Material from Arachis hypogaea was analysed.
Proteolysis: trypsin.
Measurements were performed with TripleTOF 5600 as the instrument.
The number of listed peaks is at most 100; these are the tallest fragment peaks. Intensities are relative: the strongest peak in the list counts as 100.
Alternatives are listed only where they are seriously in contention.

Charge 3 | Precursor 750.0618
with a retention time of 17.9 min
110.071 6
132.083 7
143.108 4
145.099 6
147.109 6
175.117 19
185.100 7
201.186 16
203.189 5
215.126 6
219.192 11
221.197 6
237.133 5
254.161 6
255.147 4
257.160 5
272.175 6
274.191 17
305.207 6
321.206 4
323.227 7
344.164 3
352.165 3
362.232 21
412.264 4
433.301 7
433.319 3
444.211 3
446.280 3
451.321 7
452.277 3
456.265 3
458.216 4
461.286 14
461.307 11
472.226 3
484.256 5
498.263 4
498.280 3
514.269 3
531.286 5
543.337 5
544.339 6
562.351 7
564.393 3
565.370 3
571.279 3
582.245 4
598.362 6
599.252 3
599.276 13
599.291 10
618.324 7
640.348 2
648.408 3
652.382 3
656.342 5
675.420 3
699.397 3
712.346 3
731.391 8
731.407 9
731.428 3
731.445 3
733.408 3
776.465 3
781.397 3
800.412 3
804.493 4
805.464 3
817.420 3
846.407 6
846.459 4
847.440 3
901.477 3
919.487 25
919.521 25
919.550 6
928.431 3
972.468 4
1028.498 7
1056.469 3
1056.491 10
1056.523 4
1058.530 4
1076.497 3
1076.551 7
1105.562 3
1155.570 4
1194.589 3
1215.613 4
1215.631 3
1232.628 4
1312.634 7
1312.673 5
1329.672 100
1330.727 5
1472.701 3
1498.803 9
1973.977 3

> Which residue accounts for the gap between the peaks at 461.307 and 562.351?
The gap equals 101.044 and corresponds to threonine (T), which has a residue mass of 101.048.

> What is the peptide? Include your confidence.
[iTRAQ8plex]-GVTLEDPRTEDLSQEVR
ID confidence: 0.99

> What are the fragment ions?
1329.672 is y11, 919.487 is b6, 362.232 is b1, 175.117 is y1, 274.191 is y2, 599.276 is internal PRTED, 461.307 is b2, 731.407 is y6, 433.301 is a2, 1312.634 is y11-NH3, 562.351 is b3, 618.324 is y5, 544.339 is b3-H2O, 484.256 is internal PRTE, 531.286 is y4, 257.160 is y2-NH3, 656.342 is y11-H2O²⁺, 1058.530 is y9-H2O, 1232.628 is y10, 1215.613 is y10-NH3, 444.211 is internal DLSQ, 901.477 is b6-H2O, 514.269 is y4-NH3